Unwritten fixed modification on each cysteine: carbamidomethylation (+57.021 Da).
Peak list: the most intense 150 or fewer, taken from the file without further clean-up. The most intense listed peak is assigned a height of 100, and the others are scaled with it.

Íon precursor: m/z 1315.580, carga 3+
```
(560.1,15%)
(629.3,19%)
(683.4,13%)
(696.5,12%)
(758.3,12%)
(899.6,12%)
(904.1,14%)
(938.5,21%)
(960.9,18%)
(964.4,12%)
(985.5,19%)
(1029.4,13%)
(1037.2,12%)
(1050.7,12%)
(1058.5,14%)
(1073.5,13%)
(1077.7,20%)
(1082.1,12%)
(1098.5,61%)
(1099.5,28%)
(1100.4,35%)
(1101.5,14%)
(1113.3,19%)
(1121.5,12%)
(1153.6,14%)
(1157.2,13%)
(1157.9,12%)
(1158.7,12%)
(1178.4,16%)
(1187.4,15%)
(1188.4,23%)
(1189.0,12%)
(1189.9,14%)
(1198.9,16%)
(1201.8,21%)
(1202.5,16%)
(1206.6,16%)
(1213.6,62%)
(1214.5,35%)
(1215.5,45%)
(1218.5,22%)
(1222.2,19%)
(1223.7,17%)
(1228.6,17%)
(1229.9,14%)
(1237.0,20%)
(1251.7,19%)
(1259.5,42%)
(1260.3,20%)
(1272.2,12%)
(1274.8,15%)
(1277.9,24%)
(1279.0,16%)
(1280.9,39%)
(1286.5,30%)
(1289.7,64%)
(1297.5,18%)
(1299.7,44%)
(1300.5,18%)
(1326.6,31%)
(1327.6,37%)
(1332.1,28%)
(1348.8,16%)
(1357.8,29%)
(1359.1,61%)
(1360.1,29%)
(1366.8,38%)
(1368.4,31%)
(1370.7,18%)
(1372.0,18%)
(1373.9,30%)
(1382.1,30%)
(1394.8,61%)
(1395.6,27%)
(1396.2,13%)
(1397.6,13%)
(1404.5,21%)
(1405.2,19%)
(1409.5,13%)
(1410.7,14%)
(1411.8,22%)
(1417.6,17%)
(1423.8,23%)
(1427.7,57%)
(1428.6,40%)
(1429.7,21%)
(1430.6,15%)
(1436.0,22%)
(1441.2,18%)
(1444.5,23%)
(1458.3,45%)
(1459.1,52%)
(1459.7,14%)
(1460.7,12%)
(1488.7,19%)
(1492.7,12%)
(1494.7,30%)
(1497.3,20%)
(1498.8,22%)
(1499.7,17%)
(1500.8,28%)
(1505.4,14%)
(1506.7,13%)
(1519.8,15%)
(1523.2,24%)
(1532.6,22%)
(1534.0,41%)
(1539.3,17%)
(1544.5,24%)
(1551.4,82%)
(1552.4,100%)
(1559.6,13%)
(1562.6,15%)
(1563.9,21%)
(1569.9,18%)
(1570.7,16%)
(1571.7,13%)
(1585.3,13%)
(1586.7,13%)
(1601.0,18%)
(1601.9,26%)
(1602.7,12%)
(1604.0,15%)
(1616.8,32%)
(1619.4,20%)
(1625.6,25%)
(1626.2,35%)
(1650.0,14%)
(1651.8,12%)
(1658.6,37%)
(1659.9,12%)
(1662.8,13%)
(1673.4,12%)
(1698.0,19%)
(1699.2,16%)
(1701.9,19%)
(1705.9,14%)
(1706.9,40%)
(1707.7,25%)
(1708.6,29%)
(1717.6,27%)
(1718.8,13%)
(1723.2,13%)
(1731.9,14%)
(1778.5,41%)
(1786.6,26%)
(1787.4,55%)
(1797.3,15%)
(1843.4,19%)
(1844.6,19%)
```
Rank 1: CVICYFGEGAASEGDAHAAFN[Deamidated]FAATLDCPVIFFCR
Certainty: medium
Peaks accounted for:
629.3: y4
938.5: y7
1029.4: b8
1098.5: y8
1099.5: y8 13C
1213.6: y9
1214.5: y9 13C
1228.6: b11
1259.5: b24++
1326.6: y10
1359.1: y24++
1366.8: b26++
1394.8: y25++
1427.7: y11
1428.6: y11 13C
1444.5: b13
1459.1: y27++
1498.8: y12
1499.7: y12 13C
1523.2: y28++
1569.9: y13
1616.8: b15
1625.6: y30++
1658.6: b31++
1706.9: y31++
1843.4: y33++

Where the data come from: The sample was obtained from Magallana gigas. Conditions of this sample: material: gill mitochondria; extract: phosphoprotein-enriched mitochondrial proteins. Protease: trypsin. Fragment masses are of low resolution, good to about 0.5 m/z.